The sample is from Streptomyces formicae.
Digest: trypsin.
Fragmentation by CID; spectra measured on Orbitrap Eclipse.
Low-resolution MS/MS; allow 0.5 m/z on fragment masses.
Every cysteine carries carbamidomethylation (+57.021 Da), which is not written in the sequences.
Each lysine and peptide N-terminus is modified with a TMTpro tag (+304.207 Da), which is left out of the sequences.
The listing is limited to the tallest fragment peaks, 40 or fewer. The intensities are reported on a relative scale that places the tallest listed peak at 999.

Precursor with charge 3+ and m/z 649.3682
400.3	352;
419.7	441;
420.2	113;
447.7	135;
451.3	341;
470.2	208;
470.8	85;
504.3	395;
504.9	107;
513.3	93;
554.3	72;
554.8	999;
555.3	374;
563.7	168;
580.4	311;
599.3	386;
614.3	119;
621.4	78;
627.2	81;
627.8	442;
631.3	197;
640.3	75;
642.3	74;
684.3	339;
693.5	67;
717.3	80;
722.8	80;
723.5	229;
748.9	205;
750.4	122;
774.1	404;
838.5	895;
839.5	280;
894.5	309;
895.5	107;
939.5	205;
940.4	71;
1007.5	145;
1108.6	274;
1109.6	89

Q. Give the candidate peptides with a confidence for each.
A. IFEAEITPVEIPQR
Est. probability: 99%

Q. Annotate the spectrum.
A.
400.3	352 [y3];
419.7	441 [y7²⁺];
420.2	113 [?];
447.7	135 [?];
451.3	341 [?];
470.2	208 [y8²⁺];
470.8	85 [?];
504.3	395 [?];
504.9	107 [?];
513.3	93 [y4];
554.3	72 [?];
554.8	999 [b7²⁺];
555.3	374 [?];
563.7	168 [?];
580.4	311 [?];
599.3	386 [?];
614.3	119 [?];
621.4	78 [?];
627.2	81 [y11²⁺];
627.8	442 [?];
631.3	197 [?];
640.3	75 [?];
642.3	74 [y5];
684.3	339 [?];
693.5	67 [?];
717.3	80 [b10²⁺];
722.8	80 [?];
723.5	229 [y6-H2O];
748.9	205 [?];
750.4	122 [?];
774.1	404 [b11²⁺];
838.5	895 [y7];
839.5	280 [y7 isotope];
894.5	309 [b5];
895.5	107 [b5 isotope];
939.5	205 [y8];
940.4	71 [y8 isotope];
1007.5	145 [b6];
1108.6	274 [b7];
1109.6	89 [b7 isotope]

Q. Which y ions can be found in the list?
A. y3, y4, y5, y7, y8 and y11.

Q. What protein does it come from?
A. Probable acetyl-CoA acetyltransferase (KY5_5517, A0A291QGG5), residues 199 to 212.